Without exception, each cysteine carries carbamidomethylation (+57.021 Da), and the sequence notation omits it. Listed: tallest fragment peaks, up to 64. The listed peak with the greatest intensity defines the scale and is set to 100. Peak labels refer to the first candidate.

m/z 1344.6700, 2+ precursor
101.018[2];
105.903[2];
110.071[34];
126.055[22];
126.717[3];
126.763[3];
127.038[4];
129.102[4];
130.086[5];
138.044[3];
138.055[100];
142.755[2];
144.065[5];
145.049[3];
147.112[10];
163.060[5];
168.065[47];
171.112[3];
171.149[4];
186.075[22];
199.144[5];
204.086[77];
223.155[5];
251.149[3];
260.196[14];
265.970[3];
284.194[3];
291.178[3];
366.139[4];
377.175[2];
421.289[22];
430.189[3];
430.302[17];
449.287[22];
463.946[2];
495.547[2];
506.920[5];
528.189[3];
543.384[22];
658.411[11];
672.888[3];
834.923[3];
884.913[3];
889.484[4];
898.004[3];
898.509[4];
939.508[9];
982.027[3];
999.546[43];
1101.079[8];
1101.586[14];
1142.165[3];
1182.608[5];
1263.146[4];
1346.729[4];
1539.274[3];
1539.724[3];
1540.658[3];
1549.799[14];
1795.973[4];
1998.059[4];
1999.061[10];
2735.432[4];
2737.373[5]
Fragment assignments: 147.112 = y1, 260.196 = y2, 430.302 = y4, 543.384 = y5, 658.411 = y6, 1346.729 = y12, 199.144 = b2, 449.287 = b4, 129.102 = y1-H2O, 130.086 = y1-NH3, 171.149 = a2, 421.289 = a4, 138.055 = HexNAc fragment oxonium, 144.065 = HexNAc fragment oxonium, 168.065 = HexNAc-2H2O oxonium, 186.075 = HexNAc-H2O oxonium, 204.086 = HexNAc oxonium, 366.139 = HexHexNAc oxonium, 528.189 = Hex2HexNAc oxonium, 898.004 = Y0++, 999.546 = Y1++, 1101.079 = Y2++, 1263.146 = Y4++, 171.112 = IG internal, 223.155 = LH-CO internal, 251.149 = LH internal, 284.194 = IGL internal, 110.071 = immonium H, 898.509 = Y0++ 13C, 1101.586 = Y2++ 13C
Sequences that fit:
1) VVLHPN(HexNAc2Hex3)YSQVDIGLIK as its M+1 isotope: 90%
PTMs: an N-glycan of composition HexNAc2Hex3 on N6
Molecular formula: C117H191N23O48
Intensity explained: 77%
Species: Homo sapiens
Order not shown by the fragments: L3-H4, P5-V10, G13-L14

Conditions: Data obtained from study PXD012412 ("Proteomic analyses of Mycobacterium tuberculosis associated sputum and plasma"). The study's record names Mycobacterium tuberculosis and Homo sapiens. Sample conditions: extract: FASP tryptic digest. Proteolysis was carried out with trypsin. Mass spectrometer: Q Exactive. Fragmentation method: HCD.